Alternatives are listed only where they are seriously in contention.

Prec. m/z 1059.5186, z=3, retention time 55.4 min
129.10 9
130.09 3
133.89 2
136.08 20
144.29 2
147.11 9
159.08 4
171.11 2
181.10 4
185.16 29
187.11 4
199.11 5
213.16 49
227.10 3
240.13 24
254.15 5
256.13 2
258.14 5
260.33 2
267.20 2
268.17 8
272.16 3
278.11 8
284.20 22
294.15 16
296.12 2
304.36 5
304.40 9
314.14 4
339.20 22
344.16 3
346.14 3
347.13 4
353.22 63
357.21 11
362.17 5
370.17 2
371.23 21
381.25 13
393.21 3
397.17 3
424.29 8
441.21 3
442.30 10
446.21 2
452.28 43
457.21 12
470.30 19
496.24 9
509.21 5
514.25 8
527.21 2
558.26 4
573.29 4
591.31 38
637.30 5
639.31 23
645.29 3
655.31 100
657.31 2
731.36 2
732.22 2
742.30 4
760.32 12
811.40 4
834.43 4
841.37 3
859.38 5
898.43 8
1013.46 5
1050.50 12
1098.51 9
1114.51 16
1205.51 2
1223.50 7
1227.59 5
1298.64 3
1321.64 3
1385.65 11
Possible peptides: unknown
Neutral mass: 3175.534 Da

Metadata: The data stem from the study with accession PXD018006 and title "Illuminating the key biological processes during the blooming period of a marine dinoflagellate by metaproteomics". The sample was taken from Prorocentrum donghaiense. Sample conditions: material: cells (field phytoplankton); setting: coastal sea, dinoflagellate bloom area; extract: tryptic peptides, high-pH reversed-phase fraction. The proteins were cleaved with trypsin. Instrument = Q Exactive HF; fragmentation = HCD.